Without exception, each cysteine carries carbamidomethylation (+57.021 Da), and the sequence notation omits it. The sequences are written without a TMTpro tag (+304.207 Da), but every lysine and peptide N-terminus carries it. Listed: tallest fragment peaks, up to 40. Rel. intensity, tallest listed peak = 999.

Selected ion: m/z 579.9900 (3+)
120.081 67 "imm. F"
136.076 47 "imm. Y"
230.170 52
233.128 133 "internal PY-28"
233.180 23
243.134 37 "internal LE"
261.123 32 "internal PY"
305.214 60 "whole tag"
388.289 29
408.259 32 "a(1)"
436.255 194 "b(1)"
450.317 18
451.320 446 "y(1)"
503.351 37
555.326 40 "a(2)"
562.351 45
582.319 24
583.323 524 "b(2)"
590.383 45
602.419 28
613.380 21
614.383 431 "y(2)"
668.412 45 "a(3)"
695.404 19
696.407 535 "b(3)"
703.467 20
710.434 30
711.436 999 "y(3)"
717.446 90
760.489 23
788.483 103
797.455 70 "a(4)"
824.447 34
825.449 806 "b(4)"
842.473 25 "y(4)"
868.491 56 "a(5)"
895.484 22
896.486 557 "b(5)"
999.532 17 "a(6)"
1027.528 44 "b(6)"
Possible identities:
1) MFLEAMPYK, probability 0.99
Chemical formula: C69[13C]14H130N12[15N]4O19S2; Calculated mass: 1736.9491 Da; Bonds covered: 8 of 8; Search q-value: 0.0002; Protein: RAB guanine nucleotide exchange factor 1 (Rabgef1, A0A8I6ABA8); Protein positions: 186-194

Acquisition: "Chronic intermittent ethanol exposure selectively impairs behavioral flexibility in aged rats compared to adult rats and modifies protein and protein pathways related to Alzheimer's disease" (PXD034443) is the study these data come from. In terms of species, the sample is from Rattus norvegicus. Experimental condition: material: hippocampus; time: young adult (8 weeks old at start); tmt mix: ethanol gavage and water gavage rats; fraction: 17. The proteins underwent trypsin digestion. Data acquired on Q Exactive HF.